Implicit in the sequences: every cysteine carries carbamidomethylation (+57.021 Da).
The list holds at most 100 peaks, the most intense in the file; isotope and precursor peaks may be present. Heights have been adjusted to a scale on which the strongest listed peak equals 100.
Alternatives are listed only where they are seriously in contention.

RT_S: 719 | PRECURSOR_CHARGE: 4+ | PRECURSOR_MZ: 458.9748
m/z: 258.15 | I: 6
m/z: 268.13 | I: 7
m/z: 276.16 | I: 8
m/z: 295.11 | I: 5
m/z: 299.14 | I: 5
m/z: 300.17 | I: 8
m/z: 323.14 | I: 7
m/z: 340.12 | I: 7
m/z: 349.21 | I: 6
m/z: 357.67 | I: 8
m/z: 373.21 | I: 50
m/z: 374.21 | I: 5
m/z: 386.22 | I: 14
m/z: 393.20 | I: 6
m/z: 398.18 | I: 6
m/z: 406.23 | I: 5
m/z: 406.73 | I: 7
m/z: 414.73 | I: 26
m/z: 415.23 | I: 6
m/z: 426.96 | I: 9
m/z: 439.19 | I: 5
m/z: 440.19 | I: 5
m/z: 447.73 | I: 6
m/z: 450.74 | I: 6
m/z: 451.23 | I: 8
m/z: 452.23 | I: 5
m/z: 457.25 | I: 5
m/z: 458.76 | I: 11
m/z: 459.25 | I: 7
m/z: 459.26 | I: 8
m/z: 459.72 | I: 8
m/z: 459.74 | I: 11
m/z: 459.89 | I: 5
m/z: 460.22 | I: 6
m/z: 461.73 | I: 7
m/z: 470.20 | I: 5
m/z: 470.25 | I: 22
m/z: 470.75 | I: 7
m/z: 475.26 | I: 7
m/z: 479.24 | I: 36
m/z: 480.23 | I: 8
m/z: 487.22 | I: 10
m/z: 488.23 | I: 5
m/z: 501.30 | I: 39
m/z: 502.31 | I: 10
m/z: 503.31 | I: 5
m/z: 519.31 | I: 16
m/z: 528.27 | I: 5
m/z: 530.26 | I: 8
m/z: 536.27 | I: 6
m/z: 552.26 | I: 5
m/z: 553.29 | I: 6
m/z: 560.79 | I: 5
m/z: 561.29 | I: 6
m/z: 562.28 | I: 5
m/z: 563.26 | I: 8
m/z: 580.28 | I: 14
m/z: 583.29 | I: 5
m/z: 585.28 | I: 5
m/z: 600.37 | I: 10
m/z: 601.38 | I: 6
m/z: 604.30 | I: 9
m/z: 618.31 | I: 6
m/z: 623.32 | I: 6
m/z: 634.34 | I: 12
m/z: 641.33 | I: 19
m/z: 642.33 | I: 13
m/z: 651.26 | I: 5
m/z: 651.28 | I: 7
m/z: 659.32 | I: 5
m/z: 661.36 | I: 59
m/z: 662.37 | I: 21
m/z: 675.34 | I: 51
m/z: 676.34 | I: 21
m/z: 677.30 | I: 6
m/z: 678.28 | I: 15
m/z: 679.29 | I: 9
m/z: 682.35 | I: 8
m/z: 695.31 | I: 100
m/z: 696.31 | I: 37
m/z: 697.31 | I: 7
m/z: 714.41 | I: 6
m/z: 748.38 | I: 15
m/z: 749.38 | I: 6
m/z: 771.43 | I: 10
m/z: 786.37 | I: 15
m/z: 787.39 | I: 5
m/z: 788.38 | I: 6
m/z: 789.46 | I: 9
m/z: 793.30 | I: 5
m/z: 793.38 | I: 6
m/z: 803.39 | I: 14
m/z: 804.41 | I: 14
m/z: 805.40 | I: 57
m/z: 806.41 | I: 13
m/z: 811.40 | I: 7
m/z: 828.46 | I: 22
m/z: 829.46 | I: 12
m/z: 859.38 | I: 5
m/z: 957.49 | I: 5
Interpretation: EPNRTDYEGGNVKPEK [very high, 99%]
Modifications: none | Chemical formula: C77H121N23O29 | Theoretical neutral mass: 1831.8701 Da | Explained intensity: 42% | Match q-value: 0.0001 | Order not fixed by the main ion series: E1-P2, N3-T5, E15-K16
Matched peaks:
y2-H2O: 258.15
y2: 276.16
b3-H2O: 323.14
y3: 373.21
y3 M+1: 374.21
y7(2+): 386.22
y8(2+): 414.73
y8(2+) M+1: 415.23
y9-H2O(2+): 470.25
y9-H2O(2+) M+1: 470.75
b4-H2O: 479.24
int NRTD: 487.22
int NRTD M+1: 488.23
y4: 501.30
y4 M+1: 502.31
y4 M+2: 503.31
y14(3+): 536.27
y10-NH3(2+): 552.26
y10(2+): 560.79
y10(2+) M+1: 561.29
b5-H2O: 580.28
y5: 600.37
y11(2+): 618.31
b6-H2O: 695.31
b6-H2O M+1: 696.31
b6-H2O M+2: 697.31
y6: 714.41
y7: 771.43
y8: 828.46
y8 M+1: 829.46
y9: 957.49
Probable co-eluting peptide: IQAENVSR, charge 2, m/z 458.75; its peaks: y4 475.26, y5 604.30, y6 675.34, y7 803.39

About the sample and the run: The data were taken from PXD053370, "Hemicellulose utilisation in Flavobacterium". The sample derives from Flavobacterium sp. F52. Conditions of this sample: material: whole cells; medium: minimal A medium with glucose. Proteolytic enzyme: trypsin. The instrument in this experiment was Orbitrap Fusion.